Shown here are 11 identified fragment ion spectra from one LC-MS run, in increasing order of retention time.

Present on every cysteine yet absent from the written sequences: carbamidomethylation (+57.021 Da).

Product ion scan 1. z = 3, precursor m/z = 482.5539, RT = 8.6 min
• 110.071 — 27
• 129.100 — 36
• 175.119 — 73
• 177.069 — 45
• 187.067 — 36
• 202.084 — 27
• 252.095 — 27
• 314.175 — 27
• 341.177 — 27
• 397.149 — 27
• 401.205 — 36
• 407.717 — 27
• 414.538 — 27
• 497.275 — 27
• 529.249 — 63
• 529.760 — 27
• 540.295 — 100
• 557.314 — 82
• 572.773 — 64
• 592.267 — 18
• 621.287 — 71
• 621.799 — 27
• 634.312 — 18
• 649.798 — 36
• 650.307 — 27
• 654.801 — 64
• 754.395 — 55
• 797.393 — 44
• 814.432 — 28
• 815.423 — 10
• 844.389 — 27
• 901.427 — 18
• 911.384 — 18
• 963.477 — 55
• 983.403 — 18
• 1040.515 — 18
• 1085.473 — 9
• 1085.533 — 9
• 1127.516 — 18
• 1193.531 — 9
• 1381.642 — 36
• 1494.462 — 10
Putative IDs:
1. M[Oxidation]GPSGGEGAEPERR | near certain
Elemental formula: C56H92N20O23S
Measured neutral mass: 1444.640 Da
Labelled peaks: y1 (175.119), y4 (557.314), y7 (814.432), y7^2 (407.717), y10^2 (529.249), y11^2 (572.773), y12^2 (621.287), y13^2 (649.798), y4-NH3 (540.295), y7-NH3 (797.393), y11-NH3 (1127.516), a2 (177.069), internal-SGG (202.084)

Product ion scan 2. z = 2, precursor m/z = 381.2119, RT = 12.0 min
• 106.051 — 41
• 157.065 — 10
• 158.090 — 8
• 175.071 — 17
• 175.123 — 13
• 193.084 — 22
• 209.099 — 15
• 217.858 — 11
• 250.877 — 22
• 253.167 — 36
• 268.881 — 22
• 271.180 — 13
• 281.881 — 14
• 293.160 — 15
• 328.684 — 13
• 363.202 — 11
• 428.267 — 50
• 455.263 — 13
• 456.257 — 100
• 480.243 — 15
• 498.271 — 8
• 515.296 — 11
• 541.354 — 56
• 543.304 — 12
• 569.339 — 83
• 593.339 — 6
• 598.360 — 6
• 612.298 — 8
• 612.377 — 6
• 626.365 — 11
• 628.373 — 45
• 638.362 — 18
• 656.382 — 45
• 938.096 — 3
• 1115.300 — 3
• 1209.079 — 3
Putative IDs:
1. LRGELSS | very likely
Elemental formula: C31H56N10O12
Measured neutral mass: 760.409 Da
Labelled peaks: y1 (106.051), y2 (193.084), b4 (456.257), b5 (569.339), b6 (656.382), b6^2 (328.684), y2-H2O (175.071), b2-NH3 (253.167), b6-H2O (638.362), a4 (428.267)

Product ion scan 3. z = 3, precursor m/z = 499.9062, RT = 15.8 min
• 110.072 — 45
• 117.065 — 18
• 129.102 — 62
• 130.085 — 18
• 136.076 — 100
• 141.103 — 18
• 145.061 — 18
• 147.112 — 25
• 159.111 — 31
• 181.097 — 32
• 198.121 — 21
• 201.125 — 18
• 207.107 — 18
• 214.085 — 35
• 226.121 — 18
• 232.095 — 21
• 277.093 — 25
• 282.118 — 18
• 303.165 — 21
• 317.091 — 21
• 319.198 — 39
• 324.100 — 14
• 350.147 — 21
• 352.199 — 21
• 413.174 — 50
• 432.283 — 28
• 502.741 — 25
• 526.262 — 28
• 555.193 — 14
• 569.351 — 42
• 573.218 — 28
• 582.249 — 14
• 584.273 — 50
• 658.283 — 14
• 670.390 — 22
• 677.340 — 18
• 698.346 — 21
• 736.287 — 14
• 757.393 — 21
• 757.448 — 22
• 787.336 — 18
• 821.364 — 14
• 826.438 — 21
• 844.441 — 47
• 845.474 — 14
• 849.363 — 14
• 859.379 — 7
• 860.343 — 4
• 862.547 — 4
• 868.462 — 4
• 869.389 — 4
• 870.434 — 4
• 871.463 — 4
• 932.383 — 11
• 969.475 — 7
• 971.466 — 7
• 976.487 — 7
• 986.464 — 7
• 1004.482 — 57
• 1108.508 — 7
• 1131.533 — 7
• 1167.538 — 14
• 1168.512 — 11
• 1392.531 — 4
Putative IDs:
1. SGSVYCSSTHITAK | near certain
Elemental formula: C62H100N18O23S
Measured neutral mass: 1496.697 Da
Labelled peaks: y1 (147.112), y3 (319.198), y4 (432.283), y5 (569.351), y6 (670.390), y8 (844.441), y9 (1004.482), y9^2 (502.741), y10 (1167.538), y10^2 (584.273), y12^2 (677.340), b2 (145.061), b3 (232.095), y1-H2O (129.102), y1-NH3 (130.085), y2-NH3 (201.125), y8-H2O (826.438), y9-H2O (986.464), b3-H2O (214.085), a2 (117.065), internal-YC (324.100), internal-THI (352.199), internal-SSTH (413.174), Imm-H (110.072), Imm-Y (136.076)

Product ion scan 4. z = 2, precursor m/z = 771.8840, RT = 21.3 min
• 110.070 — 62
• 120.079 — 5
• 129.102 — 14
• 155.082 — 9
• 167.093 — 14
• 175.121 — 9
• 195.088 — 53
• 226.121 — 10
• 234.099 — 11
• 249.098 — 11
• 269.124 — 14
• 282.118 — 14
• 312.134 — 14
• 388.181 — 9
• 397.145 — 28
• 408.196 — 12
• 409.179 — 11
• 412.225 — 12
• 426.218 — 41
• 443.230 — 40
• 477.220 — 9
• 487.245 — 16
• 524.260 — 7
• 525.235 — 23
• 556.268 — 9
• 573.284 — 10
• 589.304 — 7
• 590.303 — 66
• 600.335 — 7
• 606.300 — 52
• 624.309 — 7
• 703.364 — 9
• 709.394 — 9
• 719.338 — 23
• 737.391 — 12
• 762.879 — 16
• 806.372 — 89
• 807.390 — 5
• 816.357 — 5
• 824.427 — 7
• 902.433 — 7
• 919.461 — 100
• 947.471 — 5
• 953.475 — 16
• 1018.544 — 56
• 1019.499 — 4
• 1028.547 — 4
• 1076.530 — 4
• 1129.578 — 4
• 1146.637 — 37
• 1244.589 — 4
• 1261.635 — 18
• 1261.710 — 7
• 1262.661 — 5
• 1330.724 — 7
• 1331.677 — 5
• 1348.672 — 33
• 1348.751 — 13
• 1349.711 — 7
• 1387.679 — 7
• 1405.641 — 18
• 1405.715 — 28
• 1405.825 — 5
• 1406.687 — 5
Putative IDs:
1. HGSDKVLSEFPGNR | near certain
Elemental formula: C66H103N21O22
Measured neutral mass: 1541.753 Da
Labelled peaks: y1 (175.121), y4 (443.230), y5 (590.303), y6 (719.338), y7 (806.372), y8 (919.461), y9 (1018.544), y10 (1146.637), y11 (1261.635), y12 (1348.672), y13 (1405.715), y13^2 (703.364), b2 (195.088), b3 (282.118), b4 (397.145), b5 (525.235), b6 (624.309), b7 (737.391), b8 (824.427), b9 (953.475), y5-NH3 (573.284), y8-NH3 (902.433), y10-NH3 (1129.578), y12-NH3 (1331.677), y13-H2O (1387.679), b6-H2O (606.300), b8-NH3 (807.390), a2 (167.093), a7 (709.394), p-H2O^2 (762.879), internal-PG (155.082), internal-PGN (269.124), internal-GSDK (388.181), Imm-H (110.070), Imm-F (120.079)

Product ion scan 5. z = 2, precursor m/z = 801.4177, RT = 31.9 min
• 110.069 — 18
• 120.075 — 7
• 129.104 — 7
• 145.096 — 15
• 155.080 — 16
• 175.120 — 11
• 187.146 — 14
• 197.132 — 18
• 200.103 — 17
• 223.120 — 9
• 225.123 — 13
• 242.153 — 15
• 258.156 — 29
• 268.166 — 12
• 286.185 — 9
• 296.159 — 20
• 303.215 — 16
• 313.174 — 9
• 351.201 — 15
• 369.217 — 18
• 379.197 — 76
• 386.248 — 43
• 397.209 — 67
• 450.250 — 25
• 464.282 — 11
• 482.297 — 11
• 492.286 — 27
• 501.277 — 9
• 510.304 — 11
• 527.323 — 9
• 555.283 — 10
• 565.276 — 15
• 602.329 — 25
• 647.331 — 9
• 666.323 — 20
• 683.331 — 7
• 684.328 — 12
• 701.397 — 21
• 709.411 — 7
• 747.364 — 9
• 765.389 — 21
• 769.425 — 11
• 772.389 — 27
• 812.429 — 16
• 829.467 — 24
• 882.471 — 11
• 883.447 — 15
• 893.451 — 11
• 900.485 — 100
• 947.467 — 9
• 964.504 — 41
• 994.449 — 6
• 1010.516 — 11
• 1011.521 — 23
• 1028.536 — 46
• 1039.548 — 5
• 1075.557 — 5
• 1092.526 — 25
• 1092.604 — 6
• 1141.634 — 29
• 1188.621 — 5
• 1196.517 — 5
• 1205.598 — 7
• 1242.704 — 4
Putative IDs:
1. [Gln->pyro-Glu]-QIATLQAQVTDM[Oxidation]RK | near certain
Elemental formula: C67H116N20O23S
Measured neutral mass: 1600.821 Da
Labelled peaks: y2 (303.215), y3 (450.250), y4 (565.276), y5 (666.323), y6 (765.389), y7 (893.451), b2 (225.123), b3 (296.159), b4 (397.209), y1-H2O (129.104), y2-NH3 (286.185), y3-CH4SO (386.248), y4-CH4SO (501.277), y5-CH4SO (602.329), y6-CH4SO (701.397), y8-CH4SO (900.485), y8-NH3 (947.467), y10-CH4SO (1141.634), b4-H2O (379.197), b5-H2O (492.286), a2 (197.132), a3 (268.166), p-CH4SO^2 (769.425)

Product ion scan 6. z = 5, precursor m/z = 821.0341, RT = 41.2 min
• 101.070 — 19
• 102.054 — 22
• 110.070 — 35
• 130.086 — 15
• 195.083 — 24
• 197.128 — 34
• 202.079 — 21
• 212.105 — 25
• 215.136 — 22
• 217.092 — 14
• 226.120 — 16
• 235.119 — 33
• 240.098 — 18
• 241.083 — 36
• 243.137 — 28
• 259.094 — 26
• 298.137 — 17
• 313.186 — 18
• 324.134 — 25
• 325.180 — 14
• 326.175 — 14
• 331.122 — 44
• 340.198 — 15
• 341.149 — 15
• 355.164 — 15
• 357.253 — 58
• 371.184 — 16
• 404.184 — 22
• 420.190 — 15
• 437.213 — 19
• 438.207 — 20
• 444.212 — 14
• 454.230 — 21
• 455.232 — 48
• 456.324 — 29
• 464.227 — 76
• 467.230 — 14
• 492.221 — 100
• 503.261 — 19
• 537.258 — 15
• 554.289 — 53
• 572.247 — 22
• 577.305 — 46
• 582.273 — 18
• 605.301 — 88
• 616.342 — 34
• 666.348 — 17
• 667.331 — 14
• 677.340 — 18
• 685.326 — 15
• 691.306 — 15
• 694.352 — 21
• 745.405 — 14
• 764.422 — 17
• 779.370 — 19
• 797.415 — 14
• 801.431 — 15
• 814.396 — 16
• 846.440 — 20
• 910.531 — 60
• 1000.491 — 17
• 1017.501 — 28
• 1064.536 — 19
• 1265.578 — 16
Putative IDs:
1. NSELIHPWSNSIISVPAEGHIPVQEQSQIPNKDVPLK | very likely
Elemental formula: C183H290N50O57
Measured neutral mass: 4100.134 Da
Labelled peaks: y3 (357.253), y4 (456.324), y8 (910.531), b2 (202.079), b3 (331.122), b4 (444.212), b6 (694.352), b9 (1064.536), b11 (1265.578), y1-NH3 (130.086), Imm-Q (101.070), Imm-E (102.054), Imm-H (110.070)

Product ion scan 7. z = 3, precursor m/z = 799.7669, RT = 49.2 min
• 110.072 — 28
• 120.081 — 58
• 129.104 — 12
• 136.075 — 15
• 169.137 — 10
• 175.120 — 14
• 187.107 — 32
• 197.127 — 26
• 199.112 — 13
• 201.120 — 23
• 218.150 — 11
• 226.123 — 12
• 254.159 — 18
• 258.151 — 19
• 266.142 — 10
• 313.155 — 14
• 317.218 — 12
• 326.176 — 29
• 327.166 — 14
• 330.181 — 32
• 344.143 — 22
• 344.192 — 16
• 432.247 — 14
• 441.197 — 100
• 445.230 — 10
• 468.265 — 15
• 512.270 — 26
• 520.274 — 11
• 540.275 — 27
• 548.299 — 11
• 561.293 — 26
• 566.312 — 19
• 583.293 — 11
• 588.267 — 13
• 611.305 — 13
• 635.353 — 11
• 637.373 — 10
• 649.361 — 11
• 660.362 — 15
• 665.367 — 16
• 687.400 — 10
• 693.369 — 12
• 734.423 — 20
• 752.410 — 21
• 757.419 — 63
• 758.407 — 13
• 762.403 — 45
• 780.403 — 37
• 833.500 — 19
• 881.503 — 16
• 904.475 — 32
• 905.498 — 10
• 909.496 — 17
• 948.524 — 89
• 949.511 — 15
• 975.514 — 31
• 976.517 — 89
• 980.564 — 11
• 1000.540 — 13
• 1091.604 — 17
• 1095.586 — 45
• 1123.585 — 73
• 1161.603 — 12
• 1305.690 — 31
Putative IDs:
1. DVPRPQSPVFLSVAFPVEDVAK | near certain
Elemental formula: C111H173N27O32
Measured neutral mass: 2396.279 Da
Labelled peaks: y2 (218.150), y3 (317.218), y4 (432.247), y5 (561.293), y6 (660.362), y7 (757.419), y8 (904.475), y9 (975.514), y11 (1161.603), b4 (468.265), b6 (693.369), b7 (780.403), b9 (976.517), b10 (1123.585), y1-H2O (129.104), y2-NH3 (201.120), y14-NH3^2 (752.410), b4-NH3^2 (226.123), b7-H2O (762.403), b12-H2O (1305.690), a2 (187.107), a9 (948.524), internal-VP (197.127), internal-PR (254.159), internal-VED (344.143), internal-PVED (441.197), internal-PVEDVA (611.305), Imm-F (120.081)

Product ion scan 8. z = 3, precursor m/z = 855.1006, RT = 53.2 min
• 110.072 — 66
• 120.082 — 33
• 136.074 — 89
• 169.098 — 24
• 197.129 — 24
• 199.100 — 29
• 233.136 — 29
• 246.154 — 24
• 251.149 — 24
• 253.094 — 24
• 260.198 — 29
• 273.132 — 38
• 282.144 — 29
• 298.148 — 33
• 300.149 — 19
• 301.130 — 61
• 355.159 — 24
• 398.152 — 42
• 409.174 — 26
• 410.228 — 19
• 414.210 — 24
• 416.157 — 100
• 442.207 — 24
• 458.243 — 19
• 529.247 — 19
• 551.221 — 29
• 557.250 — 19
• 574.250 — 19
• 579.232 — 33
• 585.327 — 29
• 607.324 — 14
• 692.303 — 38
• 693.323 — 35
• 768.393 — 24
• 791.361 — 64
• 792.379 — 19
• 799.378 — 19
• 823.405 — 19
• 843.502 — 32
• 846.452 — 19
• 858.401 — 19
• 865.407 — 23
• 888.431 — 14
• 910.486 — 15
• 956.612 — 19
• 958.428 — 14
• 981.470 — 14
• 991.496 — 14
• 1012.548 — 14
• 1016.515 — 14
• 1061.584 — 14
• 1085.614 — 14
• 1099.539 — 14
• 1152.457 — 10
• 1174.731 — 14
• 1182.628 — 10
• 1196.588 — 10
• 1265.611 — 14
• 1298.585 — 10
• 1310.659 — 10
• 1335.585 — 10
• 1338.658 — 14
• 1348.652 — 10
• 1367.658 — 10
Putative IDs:
1. YDHYLVPYTYYELGILHYLK | very likely
Elemental formula: C127H175N25O32
Measured neutral mass: 2562.280 Da
Labelled peaks: y2 (260.198), y7 (843.502), y9 (1085.614), b3 (416.157), b5 (692.303), b6 (791.361), b7 (888.431), b3-H2O (398.152), internal-HYL (414.210), Imm-H (110.072), Imm-Y (136.074)

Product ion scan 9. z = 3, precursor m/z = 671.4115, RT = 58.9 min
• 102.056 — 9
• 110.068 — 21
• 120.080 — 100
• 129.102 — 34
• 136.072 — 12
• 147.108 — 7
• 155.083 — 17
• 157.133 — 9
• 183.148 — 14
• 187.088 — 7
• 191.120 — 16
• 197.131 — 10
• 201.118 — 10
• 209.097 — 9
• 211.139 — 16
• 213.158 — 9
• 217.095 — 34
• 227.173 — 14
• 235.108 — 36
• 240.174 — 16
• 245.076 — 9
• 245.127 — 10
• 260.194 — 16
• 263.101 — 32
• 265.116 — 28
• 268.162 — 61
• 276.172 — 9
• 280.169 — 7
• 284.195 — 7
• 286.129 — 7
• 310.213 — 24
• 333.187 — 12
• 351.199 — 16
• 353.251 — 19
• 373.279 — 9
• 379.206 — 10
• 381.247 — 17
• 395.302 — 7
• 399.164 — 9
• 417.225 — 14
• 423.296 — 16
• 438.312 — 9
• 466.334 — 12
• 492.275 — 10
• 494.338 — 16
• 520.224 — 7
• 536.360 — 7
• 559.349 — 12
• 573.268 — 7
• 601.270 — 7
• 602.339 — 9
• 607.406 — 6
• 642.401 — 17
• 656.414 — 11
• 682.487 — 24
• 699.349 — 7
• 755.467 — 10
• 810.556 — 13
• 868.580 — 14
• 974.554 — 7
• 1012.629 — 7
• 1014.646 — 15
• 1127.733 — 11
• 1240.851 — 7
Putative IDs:
1. FDEPGLILIGFKPLVLLK | very likely
Elemental formula: C100H162N20O23
Measured neutral mass: 2011.213 Da
Labelled peaks: y2 (260.194), y3 (373.279), y6 (682.487), y9 (1014.646), y10 (1127.733), y11 (1240.851), b2 (263.101), y1-H2O (129.102), a2 (235.108), internal-PGL (268.162), internal-GLI (284.195), internal-PLV (310.213), internal-PGLI (381.247), internal-PLVL (423.296), Imm-F (120.080)

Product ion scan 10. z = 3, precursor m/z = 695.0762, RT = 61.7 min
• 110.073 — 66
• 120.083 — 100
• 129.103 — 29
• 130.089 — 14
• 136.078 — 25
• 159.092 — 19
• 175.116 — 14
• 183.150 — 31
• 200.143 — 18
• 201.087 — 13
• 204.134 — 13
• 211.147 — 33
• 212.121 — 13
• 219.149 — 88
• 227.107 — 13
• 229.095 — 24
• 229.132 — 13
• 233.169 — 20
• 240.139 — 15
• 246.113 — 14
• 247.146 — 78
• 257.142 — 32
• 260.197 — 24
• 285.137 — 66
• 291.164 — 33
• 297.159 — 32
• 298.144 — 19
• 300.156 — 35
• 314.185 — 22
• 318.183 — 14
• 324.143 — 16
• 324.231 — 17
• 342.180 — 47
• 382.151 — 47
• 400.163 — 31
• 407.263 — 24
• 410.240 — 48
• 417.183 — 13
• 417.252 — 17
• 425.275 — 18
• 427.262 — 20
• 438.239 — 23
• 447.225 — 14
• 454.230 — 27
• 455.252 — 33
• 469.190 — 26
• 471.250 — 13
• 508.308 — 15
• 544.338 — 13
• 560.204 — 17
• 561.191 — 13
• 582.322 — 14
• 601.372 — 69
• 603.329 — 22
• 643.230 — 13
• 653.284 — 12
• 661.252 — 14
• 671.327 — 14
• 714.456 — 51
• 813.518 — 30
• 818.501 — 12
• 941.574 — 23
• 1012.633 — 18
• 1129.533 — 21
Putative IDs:
1. VFVAEPLLTTAQVLGGNLLK | very likely
Elemental formula: C97H163N23O27
Measured neutral mass: 2082.207 Da
Labelled peaks: y2 (260.197), y5 (544.338), y6 (601.372), y7 (714.456), y8 (813.518), y8^2 (407.263), y9 (941.574), y10 (1012.633), b2 (247.146), b4 (417.252), y1-H2O (129.103), b2-H2O (229.132), a2 (219.149), internal-GGN (229.095), internal-VAE (300.156), internal-FVA (318.183), internal-PLL (324.231), internal-LGGN (342.180), internal-PLLT (425.275), internal-FVAE (447.225), Imm-F (120.083)

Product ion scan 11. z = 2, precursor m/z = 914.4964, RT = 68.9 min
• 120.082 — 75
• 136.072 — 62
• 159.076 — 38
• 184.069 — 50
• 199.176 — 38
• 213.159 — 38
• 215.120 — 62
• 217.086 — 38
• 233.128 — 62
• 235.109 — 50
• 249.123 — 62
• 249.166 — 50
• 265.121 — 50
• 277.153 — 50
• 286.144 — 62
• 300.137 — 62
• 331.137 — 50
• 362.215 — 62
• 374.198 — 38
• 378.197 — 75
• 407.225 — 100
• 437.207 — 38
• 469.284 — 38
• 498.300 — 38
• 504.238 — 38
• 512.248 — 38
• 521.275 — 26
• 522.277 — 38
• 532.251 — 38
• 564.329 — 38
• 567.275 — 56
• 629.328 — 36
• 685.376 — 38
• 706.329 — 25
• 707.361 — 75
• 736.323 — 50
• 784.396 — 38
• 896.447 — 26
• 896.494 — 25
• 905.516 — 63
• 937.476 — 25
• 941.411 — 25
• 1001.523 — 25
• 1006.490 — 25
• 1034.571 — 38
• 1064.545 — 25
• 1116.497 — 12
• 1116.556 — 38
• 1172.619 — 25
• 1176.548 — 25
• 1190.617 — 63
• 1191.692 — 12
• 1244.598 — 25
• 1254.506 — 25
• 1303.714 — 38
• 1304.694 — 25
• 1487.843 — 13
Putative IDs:
1. IYTFIGEVVVSVNPYK | very likely
Elemental formula: C88H134N18O24
Measured neutral mass: 1826.978 Da
Labelled peaks: y3 (407.225), y4 (521.275), y6 (707.361), y8 (905.516), y11 (1190.617), y12 (1303.714), b2 (277.153), b3 (378.197), y4-NH3 (504.238), y11-H2O (1172.619), Imm-F (120.082), Imm-Y (136.072)

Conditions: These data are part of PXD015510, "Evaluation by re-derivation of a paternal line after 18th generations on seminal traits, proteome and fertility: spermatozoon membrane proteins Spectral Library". Origin (species): Oryctolagus cuniculus cuniculus. Pooled sperm membrane protein extracts resolved by 1D SDS-PAGE, 5 gel slices in-gel trypsin digested; nanoLC C18 30-min gradient on TripleTOF 5600, data-dependent acquisition for SWATH spectral library. Experimental condition: strain: paternal line R; material: spermatozoa. enzyme=trypsin. Analysis was carried out on TripleTOF 5600.